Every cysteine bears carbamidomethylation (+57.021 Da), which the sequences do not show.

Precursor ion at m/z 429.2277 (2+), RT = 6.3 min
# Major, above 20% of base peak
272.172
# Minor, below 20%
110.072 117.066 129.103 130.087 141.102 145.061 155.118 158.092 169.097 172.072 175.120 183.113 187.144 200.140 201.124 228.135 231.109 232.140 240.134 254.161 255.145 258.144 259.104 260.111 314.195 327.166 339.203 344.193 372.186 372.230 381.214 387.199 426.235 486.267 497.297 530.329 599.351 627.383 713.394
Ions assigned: y(2) (272.17), b(3) (259.10), y(1) (175.12), b(2) (145.06), internal-NI-CO (200.14), y(4) (486.27), a(4) (344.19), a(2) (117.07), y(2)-NH3 (255.15), y(5) (599.35), b(4) (372.19), y(3) (387.20), internal-GN (172.07), internal-NI (228.14), y(2)-H2O (254.16), a(3) (231.11), y(6) (713.39), y(1)-NH3 (158.09)
Shortlist:
  SGNIVDPR, 99%
Formula: C35H60N12O13 | Mass error: +0.7 ppm | Explained intensity: 77% | Bond coverage: 6 of 7 | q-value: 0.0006 | Source protein: Amine oxidase domain-containing protein (BRADI_3g20677v3, A0A0Q3I6A4) | Position in protein: 237-244 | Protein's organism: Brachypodium distachyon | Precursor neutral mass: 856.441 Da

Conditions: Organism: Brachypodium distachyon. Sample conditions: material: leaf; health: healthy; extract: co-immunoprecipitation eluate, in-gel trypsin digest. Protein cleavage by trypsin. These are HCD spectra acquired on Q Exactive HF.